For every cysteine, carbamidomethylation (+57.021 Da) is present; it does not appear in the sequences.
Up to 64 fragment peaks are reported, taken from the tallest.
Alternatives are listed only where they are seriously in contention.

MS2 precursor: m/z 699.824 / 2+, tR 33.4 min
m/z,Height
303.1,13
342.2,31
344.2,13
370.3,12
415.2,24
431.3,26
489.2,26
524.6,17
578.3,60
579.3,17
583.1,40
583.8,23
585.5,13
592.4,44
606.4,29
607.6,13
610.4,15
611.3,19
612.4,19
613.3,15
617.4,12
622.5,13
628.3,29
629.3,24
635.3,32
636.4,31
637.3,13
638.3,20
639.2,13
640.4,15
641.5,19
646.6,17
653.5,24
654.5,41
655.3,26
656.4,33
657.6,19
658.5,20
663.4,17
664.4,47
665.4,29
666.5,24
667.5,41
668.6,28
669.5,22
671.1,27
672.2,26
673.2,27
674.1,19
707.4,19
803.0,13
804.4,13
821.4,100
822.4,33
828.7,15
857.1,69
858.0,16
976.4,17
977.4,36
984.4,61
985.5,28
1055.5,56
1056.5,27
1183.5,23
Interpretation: SQQAYNEFQQR, probability 99%
Modified residues: none
Calculated mass: 1397.6324 Da
Bonds covered: 9 of 10
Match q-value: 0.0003
Protein: Uncharacterized protein (TCDM_08956, V5BFM4)
Measured neutral mass: 1397.633 Da
Residues whose order the peaks leave open: Q10-R11
Annotated peaks: 303.1 [y2], 344.2 [b3], 415.2 [b4], 431.3 [y3], 578.3 [y4], 579.3 [y4 isotope], 592.4 [y9++], 656.4 [y10++], 707.4 [y5], 804.4 [y6-NH3 or b7-NH3], 821.4 [y6], 822.4 [y6 isotope], 984.4 [y7], 985.5 [y7 isotope], 1055.5 [y8], 1056.5 [y8 isotope], 1183.5 [y9]

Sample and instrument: Organism: Trypanosoma cruzi Dm28c. The sample: strain: Dm28c; treatment: pull-down bait TcSub2. The digest was prepared with trypsin. The spectra were recorded on LTQ Orbitrap XL ETD. Fragment tolerance: 0.5 m/z.